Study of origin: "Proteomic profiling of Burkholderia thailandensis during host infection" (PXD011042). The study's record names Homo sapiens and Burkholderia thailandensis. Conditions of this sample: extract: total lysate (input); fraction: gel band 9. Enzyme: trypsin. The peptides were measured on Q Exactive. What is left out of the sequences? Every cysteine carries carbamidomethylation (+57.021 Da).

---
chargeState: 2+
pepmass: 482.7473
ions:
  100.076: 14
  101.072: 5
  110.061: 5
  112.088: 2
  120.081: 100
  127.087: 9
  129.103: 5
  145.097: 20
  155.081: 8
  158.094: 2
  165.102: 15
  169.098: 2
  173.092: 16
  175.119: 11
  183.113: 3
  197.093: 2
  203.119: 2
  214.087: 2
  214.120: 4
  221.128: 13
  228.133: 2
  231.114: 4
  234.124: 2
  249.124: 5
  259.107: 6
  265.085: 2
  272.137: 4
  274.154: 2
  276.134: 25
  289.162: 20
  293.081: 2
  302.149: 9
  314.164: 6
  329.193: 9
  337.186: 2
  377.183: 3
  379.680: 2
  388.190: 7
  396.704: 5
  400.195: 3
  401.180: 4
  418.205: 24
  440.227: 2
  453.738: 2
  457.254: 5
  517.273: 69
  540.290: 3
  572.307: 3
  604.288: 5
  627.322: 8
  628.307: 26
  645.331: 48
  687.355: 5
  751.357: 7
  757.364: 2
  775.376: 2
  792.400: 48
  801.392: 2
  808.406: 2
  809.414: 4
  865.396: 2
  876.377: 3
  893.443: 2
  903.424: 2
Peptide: ATFQVENR
Estimated confidence: very strong
Molecular formula: C41H65N13O14 | Monoisotopic mass: 963.4774 Da | Share of listed intensity explained: 78% | Bonds covered: 7 of 7 | Organism: Burkholderia thailandensis
Peaks accounted for: 101.072 imm Q; 112.088 imm R-NH3; 120.081 imm F; 145.097 a2+; 155.081 b2-H2O+; 158.094 y1-NH3+; 173.092 b2+; 175.119 y1+; 221.128 internal TF-CO; 228.133 internal QV; 231.114 internal TF-H2O; 249.124 internal TF; 272.137 y2-NH3+; 276.134 internal FQ; 289.162 y2+; 302.149 b3-H2O+; 314.164 y5-H2O++; 377.183 internal TFQ; 388.190 y6-NH3++; 396.704 y6++; 400.195 y3-H2O+; 401.180 y3-NH3+; 418.205 y3+; 517.273 y4+; 627.322 y5-H2O+; 628.307 y5-NH3+; 645.331 y5+; 775.376 y6-NH3+; 792.400 y6+; 893.443 y7+